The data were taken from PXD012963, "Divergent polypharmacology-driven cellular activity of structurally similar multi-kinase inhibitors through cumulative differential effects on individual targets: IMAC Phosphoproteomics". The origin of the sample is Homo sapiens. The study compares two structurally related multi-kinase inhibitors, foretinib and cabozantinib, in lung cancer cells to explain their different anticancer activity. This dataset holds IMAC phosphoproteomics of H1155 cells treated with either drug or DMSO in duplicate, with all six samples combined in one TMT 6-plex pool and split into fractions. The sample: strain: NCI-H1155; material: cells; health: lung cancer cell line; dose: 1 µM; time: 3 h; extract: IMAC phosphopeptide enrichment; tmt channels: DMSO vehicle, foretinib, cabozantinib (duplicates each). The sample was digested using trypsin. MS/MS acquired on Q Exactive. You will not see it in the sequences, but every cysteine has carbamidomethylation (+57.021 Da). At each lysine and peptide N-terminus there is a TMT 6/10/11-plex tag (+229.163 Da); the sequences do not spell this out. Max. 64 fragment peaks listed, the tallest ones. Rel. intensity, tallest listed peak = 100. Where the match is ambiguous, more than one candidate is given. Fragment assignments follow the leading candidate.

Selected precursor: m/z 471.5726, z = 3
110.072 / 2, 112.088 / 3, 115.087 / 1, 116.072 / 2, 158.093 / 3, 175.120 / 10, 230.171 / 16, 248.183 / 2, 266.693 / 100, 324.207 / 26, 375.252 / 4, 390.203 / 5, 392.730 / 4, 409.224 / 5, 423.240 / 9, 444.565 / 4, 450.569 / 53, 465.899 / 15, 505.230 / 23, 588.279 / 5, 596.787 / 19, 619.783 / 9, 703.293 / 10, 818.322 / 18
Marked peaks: 175.12 = y1 +R, 266.69 = y2++ +K, 324.21 = y3++ +D, 390.20 = b1 +C, 505.23 = b2 +D, 158.09 = y1-NH3, 465.90 = prec-NH3+++, 112.09 = immonium R-NH3, 230.17 = whole tag
Peptide call: CDM(+15.99)NDKR (confident, 98%)
Modified residues: oxidation on M3
Calculated monoisotopic mass: 1411.6954 Da
Precursor mass error: +0.4 ppm
Explained intensity: 58%
Bond coverage: 5 of 6
Protein match: Ras-related protein Rab-8B (RAB8B, Q92930)
Residues: 123-129
Organism: Homo sapiens
Measured neutral mass: 1411.696 Da
Order taken from the database: M3-N4